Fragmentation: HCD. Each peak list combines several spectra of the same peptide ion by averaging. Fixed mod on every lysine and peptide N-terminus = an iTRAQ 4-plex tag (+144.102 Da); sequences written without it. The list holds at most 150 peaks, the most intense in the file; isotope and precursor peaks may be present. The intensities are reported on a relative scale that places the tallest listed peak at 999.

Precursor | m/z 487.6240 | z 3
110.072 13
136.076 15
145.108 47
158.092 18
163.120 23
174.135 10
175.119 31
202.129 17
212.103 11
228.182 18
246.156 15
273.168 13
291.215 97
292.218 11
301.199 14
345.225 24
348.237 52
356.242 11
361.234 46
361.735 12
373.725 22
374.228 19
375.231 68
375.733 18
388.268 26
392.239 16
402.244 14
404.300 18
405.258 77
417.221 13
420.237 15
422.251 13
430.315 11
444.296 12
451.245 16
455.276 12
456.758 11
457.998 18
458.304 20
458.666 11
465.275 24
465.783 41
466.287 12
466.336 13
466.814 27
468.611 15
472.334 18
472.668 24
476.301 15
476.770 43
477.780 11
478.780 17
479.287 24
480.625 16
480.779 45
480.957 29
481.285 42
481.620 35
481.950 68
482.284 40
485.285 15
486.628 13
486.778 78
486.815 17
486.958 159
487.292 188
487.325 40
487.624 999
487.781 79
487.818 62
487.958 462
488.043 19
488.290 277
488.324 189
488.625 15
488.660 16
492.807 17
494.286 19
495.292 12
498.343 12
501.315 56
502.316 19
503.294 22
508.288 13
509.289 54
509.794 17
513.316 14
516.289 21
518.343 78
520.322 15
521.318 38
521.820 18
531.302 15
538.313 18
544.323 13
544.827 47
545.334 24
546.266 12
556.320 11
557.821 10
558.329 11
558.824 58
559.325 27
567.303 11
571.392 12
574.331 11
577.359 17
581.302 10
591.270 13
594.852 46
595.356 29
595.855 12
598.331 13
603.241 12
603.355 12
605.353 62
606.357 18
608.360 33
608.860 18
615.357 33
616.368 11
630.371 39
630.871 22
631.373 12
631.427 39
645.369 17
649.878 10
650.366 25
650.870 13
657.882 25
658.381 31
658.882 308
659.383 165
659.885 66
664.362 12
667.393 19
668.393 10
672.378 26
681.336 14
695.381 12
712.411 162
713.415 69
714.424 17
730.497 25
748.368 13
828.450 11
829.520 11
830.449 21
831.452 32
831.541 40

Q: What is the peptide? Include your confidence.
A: GAFGKPNGVVAR
How sure: confident
Runners-up: n/a

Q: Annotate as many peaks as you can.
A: 145.108 tag ion; 158.092 y1-NH3; 174.135 a1; 175.119 y1; 202.129 b1; 246.156 y2; 273.168 b2; 345.225 y3; 375.231 b5++; 375.733 b5++ iso1; 392.239 a3; 420.237 b3; 444.296 y4; 480.779 b7++; 481.285 b7++ iso1; 481.950 p-NH3+++; 482.284 p-NH3+++ iso1; 487.624 p+++; 487.958 p+++ iso1; 488.290 p+++ iso2; 488.625 p+++ iso3; 492.807 y8++; 501.315 y5; 502.316 y5 iso1; 509.289 b8++; 509.794 b8++ iso1; 521.318 y9++; 521.820 y9++ iso1; 558.824 b9++; 559.325 b9++ iso1; 594.852 y10++; 595.356 y10++ iso1; 595.855 y10++ iso2; 598.331 y6-NH3; 608.360 b10++; 608.860 b10++ iso1; 615.357 y6; 616.368 y6 iso1; 630.371 y11++; 630.871 y11++ iso1; 631.373 y11++ iso2; 695.381 y7-NH3; 712.411 y7; 713.415 y7 iso1; 714.424 y7 iso2

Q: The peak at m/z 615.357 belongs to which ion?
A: m/z 615.357 represents y6, namely the last 6 residues (NGVVAR), charge 1+.

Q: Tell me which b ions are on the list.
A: b1, b2, b3, b5, b7, b8, b9 and b10.